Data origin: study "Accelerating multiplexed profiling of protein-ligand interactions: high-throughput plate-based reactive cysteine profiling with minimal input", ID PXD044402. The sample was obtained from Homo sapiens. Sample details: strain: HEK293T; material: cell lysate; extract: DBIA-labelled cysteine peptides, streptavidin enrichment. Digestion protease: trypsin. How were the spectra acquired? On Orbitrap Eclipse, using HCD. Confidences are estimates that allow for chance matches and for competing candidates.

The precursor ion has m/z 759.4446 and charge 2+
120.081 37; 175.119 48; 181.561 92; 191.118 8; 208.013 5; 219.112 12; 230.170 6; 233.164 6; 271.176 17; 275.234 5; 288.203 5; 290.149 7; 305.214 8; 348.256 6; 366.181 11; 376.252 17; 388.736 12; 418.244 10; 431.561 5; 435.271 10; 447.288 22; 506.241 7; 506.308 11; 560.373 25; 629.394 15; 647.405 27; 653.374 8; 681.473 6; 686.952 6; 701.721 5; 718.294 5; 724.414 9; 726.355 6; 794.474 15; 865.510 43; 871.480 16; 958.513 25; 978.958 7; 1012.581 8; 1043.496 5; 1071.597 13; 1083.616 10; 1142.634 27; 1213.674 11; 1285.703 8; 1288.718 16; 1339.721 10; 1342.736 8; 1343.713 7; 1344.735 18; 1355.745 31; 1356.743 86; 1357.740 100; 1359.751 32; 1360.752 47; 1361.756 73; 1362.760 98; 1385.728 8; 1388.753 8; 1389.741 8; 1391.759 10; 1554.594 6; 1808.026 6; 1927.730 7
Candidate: [TMTpro]-AALSFAFAFLR
Est. probability: 0.99
Calculated monoisotopic mass: 1516.8727 Da
Precursor error: +1.3 ppm
Explained intensity: 36%
Backbone bonds with an ion: 10 of 10
Residues the ladder does not order: none
Assignments:
120.081 37 [immonium F]; 175.119 48 [y1]; 181.561 92 [unknown]; 191.118 8 [unknown]; 208.013 5 [unknown]; 219.112 12 [unknown]; 230.170 6 [unknown]; 233.164 6 [unknown]; 271.176 17 [y2-NH3]; 275.234 5 [unknown]; 288.203 5 [y2]; 290.149 7 [internal AFA]; 305.214 8 [tag ion]; 348.256 6 [a1]; 366.181 11 [internal FAF]; 376.252 17 [b1]; 388.736 12 [unknown]; 418.244 10 [y3-NH3]; 431.561 5 [unknown]; 435.271 10 [y3]; 447.288 22 [b2]; 506.241 7 [unknown]; 506.308 11 [y4]; 560.373 25 [b3]; 629.394 15 [b4-H2O]; 647.405 27 [b4]; 653.374 8 [y5]; 681.473 6 [unknown]; 686.952 6 [unknown]; 701.721 5 [unknown]; 718.294 5 [unknown]; 724.414 9 [y6]; 726.355 6 [unknown]; 794.474 15 [b5]; 865.510 43 [b6]; 871.480 16 [y7]; 958.513 25 [y8]; 978.958 7 [unknown]; 1012.581 8 [b7]; 1043.496 5 [unknown]; 1071.597 13 [y9]; 1083.616 10 [b8]; 1142.634 27 [y10]; 1213.674 11 [unknown]; 1285.703 8 [unknown]; 1288.718 16 [unknown]; 1339.721 10 [unknown]; 1342.736 8 [unknown]; 1343.713 7 [unknown]; 1344.735 18 [unknown]; 1355.745 31 [unknown]; 1356.743 86 [unknown]; 1357.740 100 [unknown]; 1359.751 32 [unknown]; 1360.752 47 [unknown]; 1361.756 73 [unknown]; 1362.760 98 [unknown]; 1385.728 8 [unknown]; 1388.753 8 [unknown]; 1389.741 8 [unknown]; 1391.759 10 [unknown]; 1554.594 6 [unknown]; 1808.026 6 [unknown]; 1927.730 7 [unknown]